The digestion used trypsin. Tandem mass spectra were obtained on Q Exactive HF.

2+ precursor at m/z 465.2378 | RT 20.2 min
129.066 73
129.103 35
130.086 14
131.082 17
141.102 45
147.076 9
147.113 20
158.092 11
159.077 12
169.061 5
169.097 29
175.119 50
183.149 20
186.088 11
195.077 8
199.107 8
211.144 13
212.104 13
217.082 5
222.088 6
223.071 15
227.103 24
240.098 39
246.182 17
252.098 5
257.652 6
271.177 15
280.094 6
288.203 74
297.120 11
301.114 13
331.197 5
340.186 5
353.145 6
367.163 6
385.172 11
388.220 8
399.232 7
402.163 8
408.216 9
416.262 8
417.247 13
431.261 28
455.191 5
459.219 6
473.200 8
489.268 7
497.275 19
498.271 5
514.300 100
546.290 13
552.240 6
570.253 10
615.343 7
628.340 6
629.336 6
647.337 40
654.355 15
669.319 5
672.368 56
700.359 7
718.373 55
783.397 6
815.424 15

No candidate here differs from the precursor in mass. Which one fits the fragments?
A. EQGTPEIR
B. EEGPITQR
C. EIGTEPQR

(A)
Ion matches (b and y): 7 for A, 1 for B and 1 for C.

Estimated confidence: secure
Explained peaks: 514.300 = y4 | 288.203 = y2 | 672.368 = y6 | 175.119 = y1 | 240.098 = b2-H2O | 497.275 = y4-NH3 | 271.177 = y2-NH3 | 654.355 = y6-H2O | 417.247 = y3 | 297.120 = b3-H2O | 385.172 = internal GTPE | 158.092 = y1-NH3 | 615.343 = y5 | 399.232 = y3-H2O | 257.652 = y4^2+ | 783.397 = y7-NH3 | 340.186 = internal PEI
Probably co-isolated: LPATDGQVK, 2+, precursor 464.76. Ions: 147.113 = y1 | 211.144 = b2 | 246.182 = y2 | 431.261 = y4 | 546.290 = y5 | 647.337 = y6 | 718.373 = y7 | 815.424 = y8